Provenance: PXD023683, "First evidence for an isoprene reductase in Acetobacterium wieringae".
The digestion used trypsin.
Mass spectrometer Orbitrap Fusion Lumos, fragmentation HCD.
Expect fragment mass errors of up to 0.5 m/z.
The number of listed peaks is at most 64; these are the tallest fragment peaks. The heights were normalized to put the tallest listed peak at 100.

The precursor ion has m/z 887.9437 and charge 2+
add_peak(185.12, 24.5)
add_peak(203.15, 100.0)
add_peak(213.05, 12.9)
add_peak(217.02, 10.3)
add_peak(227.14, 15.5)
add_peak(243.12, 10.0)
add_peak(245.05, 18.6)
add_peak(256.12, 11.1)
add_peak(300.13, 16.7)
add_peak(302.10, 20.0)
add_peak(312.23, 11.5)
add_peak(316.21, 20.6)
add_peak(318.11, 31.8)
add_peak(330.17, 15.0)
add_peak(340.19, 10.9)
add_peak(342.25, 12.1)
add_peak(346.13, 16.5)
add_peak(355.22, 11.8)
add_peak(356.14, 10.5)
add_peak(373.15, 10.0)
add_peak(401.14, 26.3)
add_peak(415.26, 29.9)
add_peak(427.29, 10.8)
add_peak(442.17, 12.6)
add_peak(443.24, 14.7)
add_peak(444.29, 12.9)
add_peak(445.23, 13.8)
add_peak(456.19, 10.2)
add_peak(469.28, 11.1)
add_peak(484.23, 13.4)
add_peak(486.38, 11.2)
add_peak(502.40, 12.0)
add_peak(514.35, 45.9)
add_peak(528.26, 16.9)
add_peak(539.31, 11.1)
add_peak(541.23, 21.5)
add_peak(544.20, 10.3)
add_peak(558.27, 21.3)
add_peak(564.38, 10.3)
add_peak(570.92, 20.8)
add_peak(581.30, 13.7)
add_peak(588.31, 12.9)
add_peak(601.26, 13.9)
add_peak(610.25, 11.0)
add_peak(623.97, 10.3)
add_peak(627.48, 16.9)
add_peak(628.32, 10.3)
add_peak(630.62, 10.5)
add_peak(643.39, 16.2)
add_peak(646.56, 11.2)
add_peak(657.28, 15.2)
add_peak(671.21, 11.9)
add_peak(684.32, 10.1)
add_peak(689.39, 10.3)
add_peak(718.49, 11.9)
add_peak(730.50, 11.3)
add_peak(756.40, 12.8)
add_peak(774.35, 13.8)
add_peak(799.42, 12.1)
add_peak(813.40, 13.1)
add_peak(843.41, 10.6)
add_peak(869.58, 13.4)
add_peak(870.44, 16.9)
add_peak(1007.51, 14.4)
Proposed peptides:
- IMAVVIESDGLDTIDPS (confidence 99%)
Molecular formula: C76H127N17O29S; Precursor mass error: +1.2 ppm; Intensity explained: 36%; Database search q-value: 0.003; Measured neutral mass: 1773.873 Da; Peptide ends: one end was not made by the enzyme; Order taken from the database: I1-M2, D9-I14, P16-S17
Fragment ions:
add_peak(185.12, 24.5) y2-H2O
add_peak(203.15, 100.0) y2
add_peak(213.05, 12.9) unassigned
add_peak(217.02, 10.3) unassigned
add_peak(227.14, 15.5) b2-H2O
add_peak(243.12, 10.0) unassigned
add_peak(245.05, 18.6) b2
add_peak(256.12, 11.1) unassigned
add_peak(300.13, 16.7) y3-H2O
add_peak(302.10, 20.0) unassigned
add_peak(312.23, 11.5) unassigned
add_peak(316.21, 20.6) b3
add_peak(318.11, 31.8) y3
add_peak(330.17, 15.0) unassigned
add_peak(340.19, 10.9) unassigned
add_peak(342.25, 12.1) unassigned
add_peak(346.13, 16.5) unassigned
add_peak(355.22, 11.8) unassigned
add_peak(356.14, 10.5) unassigned
add_peak(373.15, 10.0) unassigned
add_peak(401.14, 26.3) unassigned
add_peak(415.26, 29.9) b4
add_peak(427.29, 10.8) unassigned
add_peak(442.17, 12.6) unassigned
add_peak(443.24, 14.7) unassigned
add_peak(444.29, 12.9) unassigned
add_peak(445.23, 13.8) unassigned
add_peak(456.19, 10.2) unassigned
add_peak(469.28, 11.1) unassigned
add_peak(484.23, 13.4) unassigned
add_peak(486.38, 11.2) a5
add_peak(502.40, 12.0) unassigned
add_peak(514.35, 45.9) b5
add_peak(528.26, 16.9) unassigned
add_peak(539.31, 11.1) unassigned
add_peak(541.23, 21.5) unassigned
add_peak(544.20, 10.3) unassigned
add_peak(558.27, 21.3) unassigned
add_peak(564.38, 10.3) unassigned
add_peak(570.92, 20.8) unassigned
add_peak(581.30, 13.7) unassigned
add_peak(588.31, 12.9) unassigned
add_peak(601.26, 13.9) unassigned
add_peak(610.25, 11.0) unassigned
add_peak(623.97, 10.3) unassigned
add_peak(627.48, 16.9) b6
add_peak(628.32, 10.3) unassigned
add_peak(630.62, 10.5) unassigned
add_peak(643.39, 16.2) unassigned
add_peak(646.56, 11.2) unassigned
add_peak(657.28, 15.2) unassigned
add_peak(671.21, 11.9) unassigned
add_peak(684.32, 10.1) unassigned
add_peak(689.39, 10.3) unassigned
add_peak(718.49, 11.9) unassigned
add_peak(730.50, 11.3) unassigned
add_peak(756.40, 12.8) b7
add_peak(774.35, 13.8) unassigned
add_peak(799.42, 12.1) y8-H2O
add_peak(813.40, 13.1) unassigned
add_peak(843.41, 10.6) b8
add_peak(869.58, 13.4) unassigned
add_peak(870.44, 16.9) unassigned
add_peak(1007.51, 14.4) unassigned